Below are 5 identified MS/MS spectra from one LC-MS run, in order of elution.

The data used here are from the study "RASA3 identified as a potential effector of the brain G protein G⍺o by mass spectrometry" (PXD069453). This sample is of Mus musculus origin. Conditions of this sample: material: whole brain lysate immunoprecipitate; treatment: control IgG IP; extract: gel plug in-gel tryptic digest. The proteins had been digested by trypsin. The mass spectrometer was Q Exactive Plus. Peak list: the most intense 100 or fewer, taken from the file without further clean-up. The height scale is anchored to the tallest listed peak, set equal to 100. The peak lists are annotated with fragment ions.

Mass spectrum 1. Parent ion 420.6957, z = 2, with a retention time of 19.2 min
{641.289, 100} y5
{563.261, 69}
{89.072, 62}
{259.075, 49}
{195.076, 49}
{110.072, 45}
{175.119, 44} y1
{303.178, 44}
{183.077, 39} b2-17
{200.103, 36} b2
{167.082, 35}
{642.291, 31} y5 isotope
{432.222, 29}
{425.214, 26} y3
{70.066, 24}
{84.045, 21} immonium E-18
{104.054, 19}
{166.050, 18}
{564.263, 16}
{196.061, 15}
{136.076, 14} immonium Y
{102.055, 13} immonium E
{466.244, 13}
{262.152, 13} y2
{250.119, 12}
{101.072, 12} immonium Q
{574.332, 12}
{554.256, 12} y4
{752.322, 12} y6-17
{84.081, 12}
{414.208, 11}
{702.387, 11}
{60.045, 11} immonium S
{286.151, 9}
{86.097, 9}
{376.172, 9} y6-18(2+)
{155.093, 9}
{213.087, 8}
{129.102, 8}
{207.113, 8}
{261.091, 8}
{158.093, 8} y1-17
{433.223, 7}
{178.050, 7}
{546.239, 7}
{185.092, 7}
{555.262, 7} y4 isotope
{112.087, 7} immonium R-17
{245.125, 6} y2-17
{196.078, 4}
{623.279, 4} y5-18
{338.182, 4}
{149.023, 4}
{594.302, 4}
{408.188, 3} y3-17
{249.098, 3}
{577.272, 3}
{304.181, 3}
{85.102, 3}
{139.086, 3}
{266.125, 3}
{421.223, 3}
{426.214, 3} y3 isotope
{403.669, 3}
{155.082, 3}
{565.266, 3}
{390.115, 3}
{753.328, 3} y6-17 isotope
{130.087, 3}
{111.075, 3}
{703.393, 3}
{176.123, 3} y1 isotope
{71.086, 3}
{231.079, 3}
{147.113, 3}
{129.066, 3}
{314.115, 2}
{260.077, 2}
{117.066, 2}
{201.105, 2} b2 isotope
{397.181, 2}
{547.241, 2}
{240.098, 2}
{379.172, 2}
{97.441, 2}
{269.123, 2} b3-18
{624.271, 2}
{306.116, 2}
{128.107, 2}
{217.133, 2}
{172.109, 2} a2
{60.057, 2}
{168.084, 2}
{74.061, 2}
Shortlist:
* AQSEYSR, near certain
PTMs: none; Precursor error: -0.6 ppm; Protein match: Spectrin beta chain (Sptbn2, Q68FG2)

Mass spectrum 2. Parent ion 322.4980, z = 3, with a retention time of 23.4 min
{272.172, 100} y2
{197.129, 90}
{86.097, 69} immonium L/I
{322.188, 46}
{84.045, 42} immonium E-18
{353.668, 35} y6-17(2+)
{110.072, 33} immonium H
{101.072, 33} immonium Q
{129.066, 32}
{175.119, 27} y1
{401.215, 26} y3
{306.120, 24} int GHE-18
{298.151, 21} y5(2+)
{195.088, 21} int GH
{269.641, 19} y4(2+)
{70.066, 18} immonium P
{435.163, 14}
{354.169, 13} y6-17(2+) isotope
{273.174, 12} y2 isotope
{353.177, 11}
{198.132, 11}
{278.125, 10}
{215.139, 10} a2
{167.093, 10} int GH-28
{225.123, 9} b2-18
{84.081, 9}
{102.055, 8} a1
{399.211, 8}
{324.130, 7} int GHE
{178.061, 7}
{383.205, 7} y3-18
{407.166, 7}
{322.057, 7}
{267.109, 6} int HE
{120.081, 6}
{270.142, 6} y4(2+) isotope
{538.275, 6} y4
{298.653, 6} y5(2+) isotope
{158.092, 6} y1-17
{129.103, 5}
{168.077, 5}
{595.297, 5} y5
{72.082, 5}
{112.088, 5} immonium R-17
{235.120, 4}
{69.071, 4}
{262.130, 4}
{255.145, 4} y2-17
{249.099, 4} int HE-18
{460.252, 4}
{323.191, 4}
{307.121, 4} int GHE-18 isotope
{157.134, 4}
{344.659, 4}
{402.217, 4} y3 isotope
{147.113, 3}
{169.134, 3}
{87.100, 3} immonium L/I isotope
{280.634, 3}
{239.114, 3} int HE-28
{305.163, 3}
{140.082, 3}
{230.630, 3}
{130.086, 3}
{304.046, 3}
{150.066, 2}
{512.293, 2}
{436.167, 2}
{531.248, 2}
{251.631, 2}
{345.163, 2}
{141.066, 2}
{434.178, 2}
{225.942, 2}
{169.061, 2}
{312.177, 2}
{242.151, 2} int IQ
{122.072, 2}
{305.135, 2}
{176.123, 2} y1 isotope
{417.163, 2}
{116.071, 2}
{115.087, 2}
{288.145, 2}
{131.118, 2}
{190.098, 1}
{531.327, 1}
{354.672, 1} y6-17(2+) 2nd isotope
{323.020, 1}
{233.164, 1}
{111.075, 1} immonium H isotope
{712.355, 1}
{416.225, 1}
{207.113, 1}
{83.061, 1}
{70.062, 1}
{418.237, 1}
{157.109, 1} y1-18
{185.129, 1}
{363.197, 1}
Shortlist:
* EIQGHEPR, near certain
PTMs: none; Precursor error: -0.5 ppm; Protein match: Spectrin beta chain (Sptbn2, Q68FG2)

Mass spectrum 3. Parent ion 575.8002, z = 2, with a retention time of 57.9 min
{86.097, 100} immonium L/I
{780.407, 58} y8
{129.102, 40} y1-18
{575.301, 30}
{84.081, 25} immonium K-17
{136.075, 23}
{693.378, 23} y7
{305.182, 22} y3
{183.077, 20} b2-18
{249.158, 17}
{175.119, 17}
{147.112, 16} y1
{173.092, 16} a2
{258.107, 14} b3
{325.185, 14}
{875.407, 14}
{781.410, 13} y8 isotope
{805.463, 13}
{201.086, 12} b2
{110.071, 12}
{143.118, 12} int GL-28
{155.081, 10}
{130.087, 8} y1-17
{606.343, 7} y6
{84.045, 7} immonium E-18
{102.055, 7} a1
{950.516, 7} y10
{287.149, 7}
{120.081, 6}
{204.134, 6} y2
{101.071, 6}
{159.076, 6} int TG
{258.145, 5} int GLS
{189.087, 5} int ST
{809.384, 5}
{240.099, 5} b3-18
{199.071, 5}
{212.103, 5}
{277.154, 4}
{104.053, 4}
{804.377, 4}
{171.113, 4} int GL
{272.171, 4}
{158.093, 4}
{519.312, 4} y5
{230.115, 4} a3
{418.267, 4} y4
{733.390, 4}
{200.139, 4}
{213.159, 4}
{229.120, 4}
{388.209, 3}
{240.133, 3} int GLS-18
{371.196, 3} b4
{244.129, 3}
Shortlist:
* EAGLSSSTITGK, near certain
PTMs: none; Precursor error: -1.6 ppm; Protein match: Calmodulin-regulated spectrin-associated protein 1 (Camsap1, A2AHC3)

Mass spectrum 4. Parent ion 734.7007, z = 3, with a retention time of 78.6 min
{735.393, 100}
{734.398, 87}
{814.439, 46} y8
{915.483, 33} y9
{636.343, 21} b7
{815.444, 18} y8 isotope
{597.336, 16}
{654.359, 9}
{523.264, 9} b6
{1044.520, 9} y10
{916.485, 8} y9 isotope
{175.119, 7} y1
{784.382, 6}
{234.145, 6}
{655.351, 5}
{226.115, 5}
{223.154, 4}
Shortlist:
* GSGLAHLPSSNHETPEATLAGR, very likely
PTMs: none; Precursor error: -1.0 ppm; Protein match: Centrosomal protein of 170 kDa protein B (Cep170b, Q80U49)

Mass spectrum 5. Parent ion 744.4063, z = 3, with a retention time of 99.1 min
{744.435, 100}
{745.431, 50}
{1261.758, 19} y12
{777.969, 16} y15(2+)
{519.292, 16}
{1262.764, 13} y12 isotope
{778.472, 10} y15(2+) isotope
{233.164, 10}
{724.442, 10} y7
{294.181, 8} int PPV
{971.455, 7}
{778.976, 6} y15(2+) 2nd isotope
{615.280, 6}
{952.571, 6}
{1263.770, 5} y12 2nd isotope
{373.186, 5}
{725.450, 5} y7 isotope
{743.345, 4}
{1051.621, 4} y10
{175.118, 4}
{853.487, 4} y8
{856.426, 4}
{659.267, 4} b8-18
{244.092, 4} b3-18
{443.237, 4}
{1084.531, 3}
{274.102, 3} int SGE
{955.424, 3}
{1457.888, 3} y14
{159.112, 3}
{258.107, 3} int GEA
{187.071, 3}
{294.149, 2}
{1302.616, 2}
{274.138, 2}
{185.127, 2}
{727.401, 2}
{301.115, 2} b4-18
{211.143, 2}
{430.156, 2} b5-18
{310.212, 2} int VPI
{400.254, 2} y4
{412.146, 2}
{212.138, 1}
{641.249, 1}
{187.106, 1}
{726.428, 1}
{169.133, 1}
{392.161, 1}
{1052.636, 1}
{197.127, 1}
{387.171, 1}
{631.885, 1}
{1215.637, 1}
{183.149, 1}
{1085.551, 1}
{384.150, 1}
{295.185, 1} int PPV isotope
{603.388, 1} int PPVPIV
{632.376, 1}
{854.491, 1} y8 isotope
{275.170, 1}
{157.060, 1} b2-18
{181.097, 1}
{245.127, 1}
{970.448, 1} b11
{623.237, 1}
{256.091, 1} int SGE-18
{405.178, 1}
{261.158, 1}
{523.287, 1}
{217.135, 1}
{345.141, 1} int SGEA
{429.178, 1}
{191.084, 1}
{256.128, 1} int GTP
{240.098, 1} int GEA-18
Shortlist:
* SSSGEAGTPPVPIVVEPARPGVK, very likely
PTMs: none; Precursor error: +0.6 ppm; Protein match: Microtubule-associated serine/threonine-protein kinase 1 (Mast1, Q9R1L5)